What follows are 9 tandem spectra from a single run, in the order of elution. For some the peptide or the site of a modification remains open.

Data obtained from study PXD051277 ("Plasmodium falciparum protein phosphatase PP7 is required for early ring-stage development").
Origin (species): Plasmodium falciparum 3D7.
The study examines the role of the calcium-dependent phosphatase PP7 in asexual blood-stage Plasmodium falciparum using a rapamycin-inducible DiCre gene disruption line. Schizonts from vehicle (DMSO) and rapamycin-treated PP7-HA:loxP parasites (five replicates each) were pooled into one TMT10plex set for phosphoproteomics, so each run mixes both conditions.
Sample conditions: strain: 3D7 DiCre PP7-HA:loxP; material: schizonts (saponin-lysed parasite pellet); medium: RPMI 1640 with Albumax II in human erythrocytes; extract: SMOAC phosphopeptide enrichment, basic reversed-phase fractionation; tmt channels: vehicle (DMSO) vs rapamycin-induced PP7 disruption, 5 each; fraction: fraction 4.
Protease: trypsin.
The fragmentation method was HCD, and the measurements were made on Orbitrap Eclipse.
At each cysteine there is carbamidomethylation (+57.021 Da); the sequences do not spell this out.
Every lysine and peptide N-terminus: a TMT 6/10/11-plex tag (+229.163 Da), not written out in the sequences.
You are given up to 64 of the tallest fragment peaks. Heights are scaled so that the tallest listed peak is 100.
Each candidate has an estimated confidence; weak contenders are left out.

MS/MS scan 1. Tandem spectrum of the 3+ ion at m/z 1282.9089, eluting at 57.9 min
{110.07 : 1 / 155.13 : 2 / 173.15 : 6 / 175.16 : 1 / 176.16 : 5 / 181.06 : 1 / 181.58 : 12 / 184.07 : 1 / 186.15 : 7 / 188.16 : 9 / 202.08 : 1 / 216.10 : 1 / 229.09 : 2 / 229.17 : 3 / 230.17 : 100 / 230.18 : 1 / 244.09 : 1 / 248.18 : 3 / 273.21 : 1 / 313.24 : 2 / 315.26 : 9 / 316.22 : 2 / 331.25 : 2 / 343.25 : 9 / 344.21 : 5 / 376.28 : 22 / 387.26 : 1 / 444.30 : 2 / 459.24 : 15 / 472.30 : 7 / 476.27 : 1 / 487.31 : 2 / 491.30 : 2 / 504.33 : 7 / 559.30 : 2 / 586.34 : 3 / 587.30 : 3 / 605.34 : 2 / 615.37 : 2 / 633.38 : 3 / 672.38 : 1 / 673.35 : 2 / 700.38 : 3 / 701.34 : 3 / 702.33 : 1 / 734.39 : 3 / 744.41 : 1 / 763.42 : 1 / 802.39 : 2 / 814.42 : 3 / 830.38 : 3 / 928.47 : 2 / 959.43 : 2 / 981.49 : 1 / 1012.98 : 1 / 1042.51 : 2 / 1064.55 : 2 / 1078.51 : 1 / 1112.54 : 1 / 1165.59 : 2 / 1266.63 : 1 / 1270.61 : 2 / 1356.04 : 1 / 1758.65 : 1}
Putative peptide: NDQNEEEQNDEPTNKNSEEES(ph)IENDK with an M+1 precursor (0.50); NDQNEEEQNDEPTNKNS(ph)EEESIENDK with an M+1 precursor (0.30); NDQNEEEQNDEPT(ph)NKNSEEESIENDK with an M+1 precursor (0.10)
From protein: Uncharacterized protein (PF3D7_0530000, Q8I3G7)
Peak assignments, assuming the first: 230.17 [cleaved tag] | 316.22 [a1] | 344.21 [b1] | 376.28 [y1] | 459.24 [b2] | 491.30 [y2] | 559.30 [a3] | 587.30 [b3] | 605.34 [y3] | 673.35 [a4] | 701.34 [b4] | 734.39 [y4] | 802.39 [a5] | 830.38 [b5] | 959.43 [b6]

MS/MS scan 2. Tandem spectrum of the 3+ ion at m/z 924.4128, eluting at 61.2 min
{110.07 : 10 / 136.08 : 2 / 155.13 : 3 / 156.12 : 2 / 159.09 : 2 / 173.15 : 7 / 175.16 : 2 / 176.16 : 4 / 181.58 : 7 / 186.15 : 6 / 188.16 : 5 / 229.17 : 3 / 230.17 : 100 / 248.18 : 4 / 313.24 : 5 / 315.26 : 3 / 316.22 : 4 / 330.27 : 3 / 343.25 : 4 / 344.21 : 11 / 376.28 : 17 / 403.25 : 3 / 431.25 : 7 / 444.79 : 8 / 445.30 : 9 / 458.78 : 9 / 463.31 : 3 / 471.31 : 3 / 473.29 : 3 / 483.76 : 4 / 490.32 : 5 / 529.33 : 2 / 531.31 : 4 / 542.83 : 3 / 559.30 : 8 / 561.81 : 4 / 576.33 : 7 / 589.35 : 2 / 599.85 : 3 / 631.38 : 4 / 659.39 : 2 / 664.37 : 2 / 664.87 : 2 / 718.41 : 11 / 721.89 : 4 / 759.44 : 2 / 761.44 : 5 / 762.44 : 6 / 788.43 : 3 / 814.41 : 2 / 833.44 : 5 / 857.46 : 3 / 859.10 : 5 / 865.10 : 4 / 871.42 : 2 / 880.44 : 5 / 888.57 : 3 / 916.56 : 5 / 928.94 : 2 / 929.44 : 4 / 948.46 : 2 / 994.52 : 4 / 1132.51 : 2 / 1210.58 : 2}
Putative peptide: NSQKPANEDS(ph)DDDSWS(ph)K with an M+1 precursor (0.65); NSQKPANEDS(ph)DDDS(ph)WSK with an M+1 precursor (0.35)
From protein: AP2 domain transcription factor, putative (PF3D7_1239200, Q8I531)
Peak assignments, assuming the first: 159.09 [immonium W] | 230.17 [cleaved tag] | 316.22 [a1] | 344.21 [b1] | 376.28 [y1] | 403.25 [a2] | 431.25 [b2] | 445.30 [y2-H3PO4] | 458.78 [b4++] | 531.31 [a3] | 542.83 [b6++] | 559.30 [b3] | 599.85 [b7++] | 631.38 [y3-H3PO4] | 664.37 [b8++] | 664.87 [b8++ M+1] | 718.41 [y4-H3PO4] | 721.89 [b9++] | 833.44 [y5-H3PO4] | 871.42 [b12-H3PO4++] | 888.57 [a4] | 916.56 [b4] | 928.94 [b13-H3PO4++] | 929.44 [b13-H3PO4++ M+1] | 948.46 [y6-H3PO4]

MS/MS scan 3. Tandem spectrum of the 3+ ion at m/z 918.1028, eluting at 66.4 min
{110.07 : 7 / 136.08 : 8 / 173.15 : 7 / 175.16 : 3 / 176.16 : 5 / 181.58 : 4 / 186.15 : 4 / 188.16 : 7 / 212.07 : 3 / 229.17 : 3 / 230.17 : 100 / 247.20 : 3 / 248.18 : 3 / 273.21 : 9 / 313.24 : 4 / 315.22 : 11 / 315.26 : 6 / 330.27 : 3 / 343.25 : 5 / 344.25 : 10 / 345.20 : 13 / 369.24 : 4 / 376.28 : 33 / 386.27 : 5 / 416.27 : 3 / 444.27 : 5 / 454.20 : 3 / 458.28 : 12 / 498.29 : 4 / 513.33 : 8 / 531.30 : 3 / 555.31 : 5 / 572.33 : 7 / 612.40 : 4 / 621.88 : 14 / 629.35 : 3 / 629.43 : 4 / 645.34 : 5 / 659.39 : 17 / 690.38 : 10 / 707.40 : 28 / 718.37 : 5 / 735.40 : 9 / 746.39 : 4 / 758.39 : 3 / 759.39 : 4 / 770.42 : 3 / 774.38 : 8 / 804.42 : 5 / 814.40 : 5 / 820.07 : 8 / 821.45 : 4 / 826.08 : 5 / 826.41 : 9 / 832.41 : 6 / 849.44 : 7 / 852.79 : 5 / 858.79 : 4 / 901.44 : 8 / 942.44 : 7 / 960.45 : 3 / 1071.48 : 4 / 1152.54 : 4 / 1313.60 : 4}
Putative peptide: DVSNEIS(ph)CGGT(ph)PKEPGEK with an M+1 precursor (0.90)
Elemental formula: C101[13C]12H188N25[15N]3O44P2S; Cleavages seen: 8 of 17; From protein: Uncharacterized protein (PF3D7_1364400, A0A5K1K8L4)
Peak assignments: 230.17 [cleaved tag] | 345.20 [b1] | 376.28 [y1] | 416.27 [a2] | 444.27 [b2] | 531.30 [b3] | 621.88 [y7++] | 645.34 [b4] | 659.39 [y4] | 746.39 [a5] | 770.42 [y5-H2O] | 774.38 [b5]

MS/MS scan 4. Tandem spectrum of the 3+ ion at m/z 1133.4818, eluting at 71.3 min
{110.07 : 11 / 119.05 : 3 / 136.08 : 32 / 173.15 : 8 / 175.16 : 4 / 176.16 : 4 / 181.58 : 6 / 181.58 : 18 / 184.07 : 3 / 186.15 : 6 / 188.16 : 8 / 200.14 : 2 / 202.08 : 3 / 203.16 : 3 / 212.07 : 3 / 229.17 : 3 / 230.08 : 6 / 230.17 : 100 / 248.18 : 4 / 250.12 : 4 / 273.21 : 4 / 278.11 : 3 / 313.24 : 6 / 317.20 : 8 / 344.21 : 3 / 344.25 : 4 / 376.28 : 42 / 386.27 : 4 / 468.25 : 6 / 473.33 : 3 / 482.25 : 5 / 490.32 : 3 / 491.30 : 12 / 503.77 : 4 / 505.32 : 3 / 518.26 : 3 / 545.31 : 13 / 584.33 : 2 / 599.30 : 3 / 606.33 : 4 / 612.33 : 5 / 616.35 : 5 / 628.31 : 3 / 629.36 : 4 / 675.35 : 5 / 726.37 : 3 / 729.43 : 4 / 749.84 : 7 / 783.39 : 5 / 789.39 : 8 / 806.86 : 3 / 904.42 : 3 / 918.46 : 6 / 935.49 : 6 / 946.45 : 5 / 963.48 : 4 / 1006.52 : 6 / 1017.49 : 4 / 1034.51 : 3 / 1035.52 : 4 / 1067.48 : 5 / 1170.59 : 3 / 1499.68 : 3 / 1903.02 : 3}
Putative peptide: RNENGYAYGEDNYNDNIYDNS(ph)DDK with an M+2 precursor (0.99)
Elemental formula: C134[13C]8H205N36[15N]2O57P; Cleavages seen: 10 of 23; From protein: Uncharacterized protein (PF3D7_1021200, Q8IJJ1)
Peak assignments: 136.08 [immonium Y] | 230.17 [cleaved tag] | 376.28 [y1] | 386.27 [b1] | 482.25 [b6++] | 491.30 [y2] | 599.30 [b8++] | 606.33 [y3] | 612.33 [b3-NH3] | 629.36 [b3] | 675.35 [y4-H3PO4] | 726.37 [b4-NH3] | 749.84 [b11++] | 783.39 [b5-NH3] | 789.39 [y5-H3PO4] | 806.86 [b12++] | 904.42 [y6-H3PO4] | 935.49 [a6] | 946.45 [b6-NH3] | 963.48 [b6] | 1006.52 [a7] | 1017.49 [b7-NH3] | 1034.51 [b7] | 1035.52 [b7 M+1] | 1067.48 [y7-H3PO4]

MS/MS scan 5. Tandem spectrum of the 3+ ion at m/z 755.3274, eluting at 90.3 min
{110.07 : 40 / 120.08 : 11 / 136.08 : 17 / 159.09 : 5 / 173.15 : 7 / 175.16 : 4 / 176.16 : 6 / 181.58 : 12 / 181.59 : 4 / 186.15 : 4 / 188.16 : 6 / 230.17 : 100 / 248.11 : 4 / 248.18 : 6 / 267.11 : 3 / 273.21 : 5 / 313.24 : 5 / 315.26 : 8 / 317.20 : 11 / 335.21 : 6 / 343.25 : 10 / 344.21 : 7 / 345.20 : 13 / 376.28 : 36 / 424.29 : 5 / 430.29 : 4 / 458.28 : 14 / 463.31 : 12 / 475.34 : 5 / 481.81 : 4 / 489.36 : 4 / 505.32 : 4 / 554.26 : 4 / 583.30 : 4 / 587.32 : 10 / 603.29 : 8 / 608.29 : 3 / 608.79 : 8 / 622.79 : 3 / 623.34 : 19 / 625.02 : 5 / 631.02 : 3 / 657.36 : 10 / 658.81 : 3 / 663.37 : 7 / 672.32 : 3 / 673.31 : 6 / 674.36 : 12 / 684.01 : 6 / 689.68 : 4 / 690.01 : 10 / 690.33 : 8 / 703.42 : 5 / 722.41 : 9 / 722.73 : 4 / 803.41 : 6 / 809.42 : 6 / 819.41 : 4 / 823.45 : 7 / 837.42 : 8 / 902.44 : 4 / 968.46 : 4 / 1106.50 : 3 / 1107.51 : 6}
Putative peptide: DLESYMS(ph)S(ph)HTVCSK with an M+2 precursor (0.95)
Elemental formula: C83[13C]8H148N20[15N]2O36P2S2; Cleavages seen: 11 of 13; From protein: Uncharacterized protein (PF3D7_1019100, Q8IJL1)
Peak assignments: 110.07 [immonium H] | 136.08 [immonium Y] | 230.17 [cleaved tag] | 317.20 [a1] | 345.20 [b1] | 376.28 [y1] | 430.29 [a2] | 458.28 [b2] | 463.31 [y2] | 587.32 [b3] | 623.34 [y3] | 674.36 [b4] | 722.41 [y4] | 809.42 [a5] | 819.41 [b5-H2O] | 823.45 [y5] | 837.42 [b5] | 968.46 [b6]

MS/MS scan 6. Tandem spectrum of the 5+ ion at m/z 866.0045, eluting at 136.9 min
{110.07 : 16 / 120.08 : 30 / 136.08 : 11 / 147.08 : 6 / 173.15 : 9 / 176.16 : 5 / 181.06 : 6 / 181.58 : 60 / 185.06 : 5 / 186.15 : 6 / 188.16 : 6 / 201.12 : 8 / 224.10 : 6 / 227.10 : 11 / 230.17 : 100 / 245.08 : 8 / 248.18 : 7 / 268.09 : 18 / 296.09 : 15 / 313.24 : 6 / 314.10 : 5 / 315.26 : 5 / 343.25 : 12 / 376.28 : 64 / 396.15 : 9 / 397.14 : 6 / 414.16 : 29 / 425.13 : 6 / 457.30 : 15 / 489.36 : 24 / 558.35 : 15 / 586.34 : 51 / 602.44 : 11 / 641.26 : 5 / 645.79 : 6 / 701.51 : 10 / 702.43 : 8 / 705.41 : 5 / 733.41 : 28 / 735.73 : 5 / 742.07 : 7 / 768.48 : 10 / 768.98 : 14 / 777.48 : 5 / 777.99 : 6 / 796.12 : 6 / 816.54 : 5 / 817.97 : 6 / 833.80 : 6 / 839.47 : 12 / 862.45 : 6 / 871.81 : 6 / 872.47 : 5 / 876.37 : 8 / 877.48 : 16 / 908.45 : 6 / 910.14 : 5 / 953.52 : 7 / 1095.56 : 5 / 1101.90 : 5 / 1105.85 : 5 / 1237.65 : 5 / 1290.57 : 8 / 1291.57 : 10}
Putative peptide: unidentified

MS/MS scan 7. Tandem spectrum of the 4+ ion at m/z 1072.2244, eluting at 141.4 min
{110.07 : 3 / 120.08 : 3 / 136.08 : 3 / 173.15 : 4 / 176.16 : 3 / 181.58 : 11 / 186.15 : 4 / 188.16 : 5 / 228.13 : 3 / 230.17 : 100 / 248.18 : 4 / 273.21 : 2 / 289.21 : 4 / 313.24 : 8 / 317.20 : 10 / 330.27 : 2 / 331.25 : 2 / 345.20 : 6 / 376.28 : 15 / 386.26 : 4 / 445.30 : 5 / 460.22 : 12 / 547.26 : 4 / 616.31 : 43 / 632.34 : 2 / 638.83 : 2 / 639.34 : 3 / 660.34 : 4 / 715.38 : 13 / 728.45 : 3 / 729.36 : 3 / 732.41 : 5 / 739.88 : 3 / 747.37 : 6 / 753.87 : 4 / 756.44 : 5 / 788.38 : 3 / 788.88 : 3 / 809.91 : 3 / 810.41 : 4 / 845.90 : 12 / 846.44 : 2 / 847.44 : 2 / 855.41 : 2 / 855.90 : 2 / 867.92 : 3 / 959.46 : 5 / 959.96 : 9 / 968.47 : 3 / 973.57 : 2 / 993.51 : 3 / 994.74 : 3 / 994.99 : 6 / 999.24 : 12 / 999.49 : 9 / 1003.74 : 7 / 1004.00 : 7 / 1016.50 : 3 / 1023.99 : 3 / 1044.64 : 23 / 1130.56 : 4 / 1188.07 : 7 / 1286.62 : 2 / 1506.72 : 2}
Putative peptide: DDSLSVFNRNES(ph)DLNLLDDINDS(ph)NTYNNRS(ph)K (0.30); DDSLSVFNRNES(ph)DLNLLDDINDSNTY(ph)NNRS(ph)K (0.30); DDSLSVFNRNES(ph)DLNLLDDINDSNT(ph)YNNRS(ph)K (0.20)
Peak assignments, assuming the first: 120.08 [immonium F] | 136.08 [immonium Y] | 230.17 [cleaved tag] | 317.20 [a1] | 345.20 [b1] | 376.28 [y1] | 445.30 [y2-H3PO4] | 460.22 [b2] | 547.26 [b3] | 632.34 [a4] | 660.34 [b4] | 729.36 [b5-H2O] | 747.37 [b5] | 753.87 [b11++] | 788.38 [b12-H3PO4++] | 788.88 [b12-H3PO4++ M+1] | 845.90 [b13-H3PO4++] | 846.44 [b6] | 847.44 [b6 M+1] | 959.46 [b15-H3PO4++] | 959.96 [b15-H3PO4++ M+1] | 993.51 [b7]

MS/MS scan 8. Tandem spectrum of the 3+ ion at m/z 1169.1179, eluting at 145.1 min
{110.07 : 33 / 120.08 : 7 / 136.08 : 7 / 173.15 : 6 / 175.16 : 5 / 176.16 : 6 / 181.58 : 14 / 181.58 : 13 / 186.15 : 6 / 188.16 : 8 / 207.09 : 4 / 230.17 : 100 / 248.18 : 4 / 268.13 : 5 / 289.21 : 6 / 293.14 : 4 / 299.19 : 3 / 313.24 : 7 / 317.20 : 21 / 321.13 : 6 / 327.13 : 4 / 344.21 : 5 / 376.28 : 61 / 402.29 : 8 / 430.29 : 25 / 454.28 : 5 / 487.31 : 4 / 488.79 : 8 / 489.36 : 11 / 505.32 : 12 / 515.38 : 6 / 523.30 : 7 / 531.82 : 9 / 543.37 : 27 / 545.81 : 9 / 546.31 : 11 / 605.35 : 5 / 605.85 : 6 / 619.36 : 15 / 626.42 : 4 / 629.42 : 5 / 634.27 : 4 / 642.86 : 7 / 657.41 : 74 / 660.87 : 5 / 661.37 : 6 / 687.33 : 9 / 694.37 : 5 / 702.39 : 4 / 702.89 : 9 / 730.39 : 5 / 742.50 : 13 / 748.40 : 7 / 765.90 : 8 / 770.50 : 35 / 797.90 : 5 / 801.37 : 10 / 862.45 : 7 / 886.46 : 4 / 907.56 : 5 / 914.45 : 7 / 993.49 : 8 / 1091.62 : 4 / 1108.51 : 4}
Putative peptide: SLINIHS(ph)NFT(ph)T(ph)EES(ph)CDDMNENEK (0.99)
Elemental formula: C126[13C]8H215N33[15N]2O62P4S2; Precursor mass error: -0.8 ppm; Cleavages seen: 13 of 22; From protein: Protein transport protein SEC7, putative (PF3D7_1442900, Q8IL42)
Peak assignments: 110.07 [immonium H] | 120.08 [immonium F] | 230.17 [cleaved tag] | 289.21 [a1] | 317.20 [b1] | 376.28 [y1] | 402.29 [a2] | 430.29 [b2] | 454.28 [b6++] | 487.31 [y2-H2O] | 488.79 [b7-H3PO4++] | 505.32 [y2] | 515.38 [a3] | 543.37 [b3] | 545.81 [b8-H3PO4++] | 546.31 [b8-H3PO4++ M+1] | 619.36 [y3] | 629.42 [a4] | 657.41 [b4] | 730.39 [y4-H2O] | 742.50 [a5] | 748.40 [y4] | 770.50 [b5] | 862.45 [y5] | 907.56 [b6] | 993.49 [y6] | 1108.51 [y7]

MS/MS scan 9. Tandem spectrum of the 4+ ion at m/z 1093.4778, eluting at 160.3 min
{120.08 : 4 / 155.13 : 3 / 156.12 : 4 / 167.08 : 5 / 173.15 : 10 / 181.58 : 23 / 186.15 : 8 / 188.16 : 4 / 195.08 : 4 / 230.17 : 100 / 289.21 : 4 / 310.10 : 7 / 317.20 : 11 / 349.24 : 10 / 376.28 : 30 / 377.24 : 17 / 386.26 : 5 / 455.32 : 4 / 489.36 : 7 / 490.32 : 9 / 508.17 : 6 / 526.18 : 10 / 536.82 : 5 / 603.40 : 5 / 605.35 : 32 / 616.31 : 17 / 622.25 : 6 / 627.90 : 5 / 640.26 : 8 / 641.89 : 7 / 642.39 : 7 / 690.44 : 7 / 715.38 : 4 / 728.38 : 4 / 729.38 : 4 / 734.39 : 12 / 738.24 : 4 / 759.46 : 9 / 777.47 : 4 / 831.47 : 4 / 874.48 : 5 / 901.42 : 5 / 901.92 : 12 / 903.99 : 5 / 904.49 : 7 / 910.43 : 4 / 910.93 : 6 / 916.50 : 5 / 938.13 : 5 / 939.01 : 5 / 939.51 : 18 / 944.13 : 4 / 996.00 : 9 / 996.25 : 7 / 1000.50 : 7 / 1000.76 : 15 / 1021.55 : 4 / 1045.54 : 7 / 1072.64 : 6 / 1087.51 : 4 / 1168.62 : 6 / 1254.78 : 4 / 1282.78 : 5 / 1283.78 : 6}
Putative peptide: FLDEIS(ph)EANRS(ph)ACDLEEPKS(ph)DFFDS(ph)SNIK (0.90); FLDEIS(ph)EANRS(ph)ACDLEEPKS(ph)DFFDSS(ph)NIK (0.05)
Elemental formula: C168[13C]12H283N40[15N]3O72P4S; Precursor mass error: +0.7 ppm; Cleavages seen: 8 of 28; From protein: BSD-domain protein, putative (PF3D7_0914900, Q8I303)
Peak assignments, assuming the first: 120.08 [immonium F] | 230.17 [cleaved tag] | 349.24 [a1] | 376.28 [y1] | 377.24 [b1] | 489.36 [y2] | 490.32 [b2] | 603.40 [y3] | 605.35 [b3] | 690.44 [y4] | 734.39 [b4] | 759.46 [y5-H3PO4] | 874.48 [y6-H3PO4] | 916.50 [b6-H3PO4] | 1021.55 [y7-H3PO4] | 1045.54 [b7-H3PO4] | 1168.62 [y8-H3PO4]